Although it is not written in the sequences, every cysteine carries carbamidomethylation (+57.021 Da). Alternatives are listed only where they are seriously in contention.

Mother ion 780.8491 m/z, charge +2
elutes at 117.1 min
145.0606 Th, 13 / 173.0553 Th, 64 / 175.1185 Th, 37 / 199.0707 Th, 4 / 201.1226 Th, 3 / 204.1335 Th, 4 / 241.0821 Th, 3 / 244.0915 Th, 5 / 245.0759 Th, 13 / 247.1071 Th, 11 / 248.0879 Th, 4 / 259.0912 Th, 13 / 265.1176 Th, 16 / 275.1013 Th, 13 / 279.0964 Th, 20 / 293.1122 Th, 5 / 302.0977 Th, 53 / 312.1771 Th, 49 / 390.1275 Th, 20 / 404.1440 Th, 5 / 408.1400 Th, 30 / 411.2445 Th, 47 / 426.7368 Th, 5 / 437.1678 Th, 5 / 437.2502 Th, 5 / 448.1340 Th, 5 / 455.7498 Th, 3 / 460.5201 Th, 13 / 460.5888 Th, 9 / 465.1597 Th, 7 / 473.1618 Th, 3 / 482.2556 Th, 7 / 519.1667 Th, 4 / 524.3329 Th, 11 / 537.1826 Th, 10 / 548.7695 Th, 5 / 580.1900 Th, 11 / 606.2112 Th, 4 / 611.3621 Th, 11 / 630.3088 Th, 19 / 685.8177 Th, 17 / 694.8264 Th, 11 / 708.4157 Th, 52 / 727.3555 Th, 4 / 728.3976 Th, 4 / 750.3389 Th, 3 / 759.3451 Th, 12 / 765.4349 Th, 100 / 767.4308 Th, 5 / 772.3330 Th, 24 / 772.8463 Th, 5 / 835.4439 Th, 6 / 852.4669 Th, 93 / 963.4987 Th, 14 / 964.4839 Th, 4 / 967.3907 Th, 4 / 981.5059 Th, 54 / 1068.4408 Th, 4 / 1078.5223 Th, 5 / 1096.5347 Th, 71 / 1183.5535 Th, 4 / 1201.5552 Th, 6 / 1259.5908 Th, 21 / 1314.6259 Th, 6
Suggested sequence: [Carbamyl]-Q[Deamidated]EYDESGPSIVHR
Chance of being right: 99%
PTMs: carbamylation on the N-terminus and deamidation on Q1
Formula: C65H97N19O26
Error: -1.0 ppm
Share of listed intensity explained: 87%
Cleavages seen: 12 of 12
Order not shown by the fragments: none
Ion assignments: 145.0606 (a1), 173.0553 (b1), 175.1185 (y1), 201.1226 (int(SI)), 245.0759 (int(DE)), 265.1176 (int(EY-CO)), 275.1013 (int(EY-H2O)), 279.0964 (int(YD)), 293.1122 (int(EY)), 302.0977 (b2), 312.1771 (y2), 390.1275 (int(EYD-H2O)), 408.1400 (int(EYD)), 411.2445 (y3), 426.7368 (y8 2+), 437.1678 (a3), 437.2502 (int(SIVH)), 448.1340 (b3-NH3), 465.1597 (b3), 482.2556 (y9-H2O 2+), 524.3329 (y4), 537.1826 (int(EYDE)), 548.7695 (y10 2+), 580.1900 (b4), 611.3621 (y5), 630.3088 (y11 2+), 685.8177 (y12-H2O 2+), 694.8264 (y12 2+), 708.4157 (y6), 765.4349 (y7), 772.3330 (precursor-NH3 2+), 835.4439 (y8-NH3), 852.4669 (y8), 963.4987 (y9-H2O), 964.4839 (y9-NH3), 981.5059 (y9), 1078.5223 (y10-H2O), 1096.5347 (y10), 1259.5908 (y11)

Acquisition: The specimen is from Homo sapiens. Experimental condition: strain: U2OS; material: whole cell lysate; method: SILAC (light vs heavy arginine), Q Exactive Top10 DDA. Enzyme used for proteolysis: trypsin. Fragmentation technique: HCD.